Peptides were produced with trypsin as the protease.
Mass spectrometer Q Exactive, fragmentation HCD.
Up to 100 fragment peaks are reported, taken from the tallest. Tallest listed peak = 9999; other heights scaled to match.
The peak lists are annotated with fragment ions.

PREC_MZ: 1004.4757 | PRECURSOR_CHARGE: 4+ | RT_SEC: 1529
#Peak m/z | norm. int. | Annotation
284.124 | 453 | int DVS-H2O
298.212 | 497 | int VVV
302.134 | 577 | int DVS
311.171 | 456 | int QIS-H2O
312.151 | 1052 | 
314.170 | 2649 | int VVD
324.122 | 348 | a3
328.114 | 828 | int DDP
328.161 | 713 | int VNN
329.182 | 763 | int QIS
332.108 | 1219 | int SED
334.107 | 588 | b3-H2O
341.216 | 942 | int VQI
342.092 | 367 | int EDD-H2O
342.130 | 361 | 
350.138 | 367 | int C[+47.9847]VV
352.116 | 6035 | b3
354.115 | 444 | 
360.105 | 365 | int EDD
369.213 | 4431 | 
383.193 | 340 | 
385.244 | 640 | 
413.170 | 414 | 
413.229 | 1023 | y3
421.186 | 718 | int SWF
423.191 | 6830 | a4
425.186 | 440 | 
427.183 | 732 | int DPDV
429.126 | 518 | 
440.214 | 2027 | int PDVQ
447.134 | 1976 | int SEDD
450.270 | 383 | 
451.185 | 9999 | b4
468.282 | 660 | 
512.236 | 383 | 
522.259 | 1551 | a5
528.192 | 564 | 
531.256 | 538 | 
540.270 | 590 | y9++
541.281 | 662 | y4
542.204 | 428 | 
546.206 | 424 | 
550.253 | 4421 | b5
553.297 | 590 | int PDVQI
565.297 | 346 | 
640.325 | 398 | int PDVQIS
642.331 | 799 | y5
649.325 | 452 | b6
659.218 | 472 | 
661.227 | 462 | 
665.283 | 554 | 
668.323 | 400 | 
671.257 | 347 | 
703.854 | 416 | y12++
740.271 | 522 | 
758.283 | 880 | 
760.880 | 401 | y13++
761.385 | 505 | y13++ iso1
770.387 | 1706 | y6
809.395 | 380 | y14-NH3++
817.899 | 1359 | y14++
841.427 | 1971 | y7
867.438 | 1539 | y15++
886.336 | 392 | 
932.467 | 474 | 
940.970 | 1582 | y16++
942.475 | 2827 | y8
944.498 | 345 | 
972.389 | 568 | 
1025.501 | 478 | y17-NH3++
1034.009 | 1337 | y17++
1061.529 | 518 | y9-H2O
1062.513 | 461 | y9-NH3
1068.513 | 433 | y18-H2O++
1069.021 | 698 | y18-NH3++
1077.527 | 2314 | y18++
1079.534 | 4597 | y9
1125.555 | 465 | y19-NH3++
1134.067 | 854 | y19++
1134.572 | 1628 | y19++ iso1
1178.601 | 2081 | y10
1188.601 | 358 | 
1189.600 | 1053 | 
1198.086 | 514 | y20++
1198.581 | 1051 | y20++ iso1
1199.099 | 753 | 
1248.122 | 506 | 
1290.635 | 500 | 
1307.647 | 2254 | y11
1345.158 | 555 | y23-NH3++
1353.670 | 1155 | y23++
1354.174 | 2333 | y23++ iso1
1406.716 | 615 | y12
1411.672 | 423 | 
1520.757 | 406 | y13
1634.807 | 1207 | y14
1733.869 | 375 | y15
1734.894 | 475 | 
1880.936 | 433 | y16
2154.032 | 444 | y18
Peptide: VTC[+47.9847]VVVDVSEDDPDVQISWFVNNVEVHTAQTQTHR - 85%
PTMs: trioxidation on C3
Formula: C171H264N48O62S
Mass error: +0.9 ppm
Intensity explained: 80%
Bond coverage: 23 of 34
Precursor neutral mass: 4013.874 Da
Order not fixed by the main ion series: V1-C3, D7-D12, P13-V15, T33-R35